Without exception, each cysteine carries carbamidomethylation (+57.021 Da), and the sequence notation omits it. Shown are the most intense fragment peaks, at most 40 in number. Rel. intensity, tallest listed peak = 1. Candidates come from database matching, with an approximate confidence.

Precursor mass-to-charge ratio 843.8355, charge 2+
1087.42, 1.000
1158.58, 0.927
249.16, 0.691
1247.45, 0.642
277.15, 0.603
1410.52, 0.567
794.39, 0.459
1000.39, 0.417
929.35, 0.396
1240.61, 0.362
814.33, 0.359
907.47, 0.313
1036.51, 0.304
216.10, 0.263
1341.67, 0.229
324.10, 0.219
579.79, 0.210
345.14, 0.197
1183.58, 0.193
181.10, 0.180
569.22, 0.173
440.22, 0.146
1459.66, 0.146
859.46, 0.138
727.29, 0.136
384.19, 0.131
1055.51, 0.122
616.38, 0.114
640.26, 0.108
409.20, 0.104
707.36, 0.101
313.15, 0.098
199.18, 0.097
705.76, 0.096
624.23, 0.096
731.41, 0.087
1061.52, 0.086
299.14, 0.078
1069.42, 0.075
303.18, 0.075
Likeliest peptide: LYYCSADSSACMMK (confident, 99%)
Formula: C69H107N17O24S4; Precursor error: +0.4 ppm; Intensity explained: 54%; Stretches of unproven order: L1-Y2, M12-K14
Assigned peaks: 1087.42 (y(10)) | 249.16 (a(2)) | 1247.45 (y(11)) | 277.15 (b(2)) | 1410.52 (y(12)) | 1000.39 (y(9)) | 929.35 (y(8)) | 814.33 (y(7)) | 324.10 (int(YC)) | 569.22 (y(4)) | 440.22 (b(3)) | 727.29 (y(6)) | 640.26 (y(5)) | 409.20 (y(3)) | 705.76 (y(12)++) | 624.23 (y(11)++) | 1069.42 (y(10)-H2O)

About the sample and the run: Derived from Homo sapiens. Sample conditions: run type: fraction series; material: cell lysate tryptic digest; method: 2D SCX-RP UHPLC-MS/MS, long gradients; fraction: SCX 10 mM salt step. The data were collected using HCD fragmentation.